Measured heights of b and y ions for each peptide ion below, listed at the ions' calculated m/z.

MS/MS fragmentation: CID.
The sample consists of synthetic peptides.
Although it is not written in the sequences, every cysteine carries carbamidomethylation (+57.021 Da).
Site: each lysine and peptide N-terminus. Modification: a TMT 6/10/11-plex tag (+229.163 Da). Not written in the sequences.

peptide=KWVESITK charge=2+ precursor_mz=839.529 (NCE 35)
339.223 30 y4^2+
376.276 569 y1
403.745 10 y5^2+
477.323 440 y2
501.313 80 b4^2+
544.829 100 b5^2+
587.428 999 b1
590.407 150 y3
601.371 50 b6^2+
651.895 180 b7^2+
677.440 819 y4
773.507 649 b2
806.482 659 y5
872.576 330 b3
905.551 420 y6
1001.618 749 b4
1088.651 180 b5
1091.630 839 y7
1201.734 220 b6
1302.782 400 b7

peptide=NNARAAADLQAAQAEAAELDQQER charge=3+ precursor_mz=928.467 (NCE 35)
304.162 10 y2
343.201 40 b4^2+
344.213 20 b1
414.238 20 b6^2+
432.220 30 y3
449.756 20 b7^2+
458.256 50 b2
459.220 20 y7^2+
507.270 859 b8^2+
529.293 20 b3
530.257 20 y9^2+
560.279 440 y4
563.812 60 b9^2+
627.841 360 b10^2+
663.360 509 b11^2+
675.306 240 y5
685.394 70 b4
694.326 10 y12^2+
698.878 629 b12^2+
756.431 10 b5
762.908 999 b13^2+
765.363 10 y14^2+
788.390 310 y6
798.426 470 b14^2+
827.469 30 b6
862.948 629 b15^2+
885.935 30 y16^2+
898.506 460 b7
917.432 210 y7
933.985 60 b17^2+
988.469 450 y8
998.506 579 b18^2+
1013.533 210 b8
1014.485 70 y19^2+
1055.048 300 b19^2+
1059.506 539 y9
1112.561 559 b20^2+
1126.617 70 b9
1128.054 30 y21^2+
1163.573 40 y22^2+
1176.591 110 b21^2+
1188.549 440 y10
1220.594 50 y23^2+
1240.620 80 b22^2+
1254.675 100 b10
1259.586 460 y11
1305.141 110 b23^2+
1325.712 90 b11
1387.645 150 y12
1396.749 130 b12
1458.682 140 y13
1524.808 40 b13
1529.719 90 y14
1595.845 10 b14
1770.862 250 y16

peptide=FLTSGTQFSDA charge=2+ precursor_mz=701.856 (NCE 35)
205.082 26 y2
292.114 145 y3
377.239 92 b1
439.182 395 y4
490.323 329 b2
567.241 171 y5
591.370 631 b3
668.289 79 y6
678.402 224 b4
725.310 105 y7
735.424 105 b5
812.342 276 y8
836.472 342 b6
913.390 210 y9
964.530 999 b7
1026.474 53 y10
1111.599 500 b8
1198.631 105 b9

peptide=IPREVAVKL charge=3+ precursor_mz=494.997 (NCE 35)
298.708 695 b3^2+
343.254 739 b1
363.229 391 b4^2+
412.763 261 b5^2+
440.307 130 b2
448.282 304 b6^2+
497.816 43 b7^2+
570.869 999 y8^2+
588.428 782 y3
659.465 739 y4
676.445 87 b8^2+
758.534 348 y5
887.576 261 y6
994.625 87 b7

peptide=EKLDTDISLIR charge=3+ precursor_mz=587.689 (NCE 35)
175.119 60 y1
288.203 20 y2
359.213 10 b1
401.287 30 y3
415.281 40 b3^2+
472.794 879 b4^2+
488.319 40 y4
523.298 10 y9^2+
523.318 70 b5^2+
580.832 999 b6^2+
601.403 579 y5
637.374 110 b7^2+
680.890 240 b8^2+
701.927 10 y10^2+
716.430 40 y6
737.432 290 b9^2+
793.974 300 b10^2+
817.478 320 y7
829.555 10 b3
932.505 20 y8
944.582 10 b4

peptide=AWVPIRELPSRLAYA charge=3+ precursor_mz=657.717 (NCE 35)
253.118 93 y2
301.207 139 b1
324.155 70 y3
476.800 256 b6^2+
487.287 418 b2
541.321 279 b7^2+
586.355 999 b3
588.330 116 y10^2+
593.341 70 y5
597.863 465 b8^2+
646.390 23 b9^2+
680.373 70 y6
683.408 23 b4
689.906 139 b10^2+
693.399 232 y12^2+
742.933 163 y13^2+
767.956 46 b11^2+
777.425 790 y7
796.492 163 b5
835.972 674 y14^2+
860.017 46 b13^2+
890.509 395 y8
1019.552 279 y9

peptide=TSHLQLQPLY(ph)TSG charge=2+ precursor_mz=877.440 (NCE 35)
331.218 10 b1
418.250 20 b2
455.271 40 b6^2+
507.149 20 y4
519.301 90 b7^2+
555.309 90 b3
567.827 40 b8^2+
620.233 10 y5
624.369 180 b9^2+
668.393 100 b4
712.334 60 y12^2+
717.286 739 y6
745.884 579 b10^2+
796.451 250 b5
839.924 160 b12^2+
845.344 370 y7
909.536 250 b6
958.428 50 y8
1037.594 999 b7
1086.487 20 y9
1134.647 10 b8
1199.571 30 y10
1247.731 50 b9
1336.630 10 y11
1423.662 10 y12

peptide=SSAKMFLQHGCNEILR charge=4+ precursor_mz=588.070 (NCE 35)
175.119 10 y1
288.203 20 y2
376.186 100 y9^3+
401.287 50 y3
402.705 20 y6^2+
404.234 10 b2
413.880 10 y10^3+
416.768 110 b4^2+
431.216 20 y7^2+
462.903 10 y11^3+
475.271 20 b3
482.289 380 b5^2+
496.951 130 b9^3+
499.745 250 y8^2+
506.583 10 y12^3+
515.959 90 b10^3+
530.330 60 y4
555.823 490 b6^2+
563.775 60 y9^2+
569.302 110 b11^3+
607.316 80 b12^3+
612.365 320 b7^2+
620.317 70 y10^2+
625.669 10 y13^3+
644.373 130 y5
649.348 20 y14^3+
650.331 220 b13^3+
676.394 999 b8^2+
678.359 100 y15^3+
688.025 150 b14^3+
693.851 20 y11^2+
725.720 140 b15^3+
744.924 140 b9^2+
759.371 20 y12^2+
773.434 20 b10^2+
804.403 220 y6
861.425 410 y7
998.484 80 y8

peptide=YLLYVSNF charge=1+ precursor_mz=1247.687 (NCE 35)
393.234 120 b1
506.318 320 b2
619.402 649 b3
782.465 989 b4
881.533 999 b5
968.565 380 b6
1082.608 300 b7

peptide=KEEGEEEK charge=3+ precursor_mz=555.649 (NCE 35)
188.642 40 y1^2+
253.163 10 y2^2+
294.218 190 b1^2+
317.684 10 y3^2+
358.739 879 b2^2+
376.276 649 y1
410.716 40 y5^2+
423.260 999 b3^2+
451.771 260 b4^2+
475.237 40 y6^2+
505.318 629 y2
516.292 919 b5^2+
539.759 210 y7^2+
580.814 629 b6^2+
587.428 110 b1
634.361 519 y3
645.335 519 b7^2+
716.471 90 b2
763.404 110 y4
820.425 579 y5
845.513 70 b3
902.535 20 b4
949.468 180 y6
1031.577 60 b5
1078.510 100 y7
1160.620 50 b6
1289.662 40 b7

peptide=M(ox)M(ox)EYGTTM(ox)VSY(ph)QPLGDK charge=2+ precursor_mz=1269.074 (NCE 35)
376.276 500 y1
377.206 100 b1
491.303 70 y2
524.241 10 b2
548.324 519 y3
653.284 80 b3
661.408 40 y4
758.461 999 y5
782.370 20 y11^2+
816.347 180 b4
873.368 50 b5
886.520 200 y6
942.936 40 y14^2+
974.416 90 b6
1007.458 30 y15^2+
1075.464 140 b7
1129.549 250 y7
1216.581 589 y8
1222.499 210 b8
1315.650 220 y9
1321.568 210 b9
1408.600 70 b10
1462.685 120 y10
1563.733 150 y11
1651.629 200 b11
1664.780 80 y12
1721.802 170 y13
1779.688 290 b12
1884.865 120 y14
1989.825 130 b14

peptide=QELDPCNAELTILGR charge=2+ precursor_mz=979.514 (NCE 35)
358.229 40 b1
458.309 10 y4
487.271 140 b2
559.356 20 y5
600.355 90 b3
672.440 70 y6
715.382 989 b4
801.483 20 y7
872.520 30 y8
986.563 20 y9
1086.509 30 b7
1146.594 10 y10
1157.546 30 b8
1243.646 999 y11
1286.588 50 b9
1358.673 70 y12
1399.672 20 b10
1471.757 50 y13
1500.720 10 b11
1600.800 40 y14
1783.910 10 b14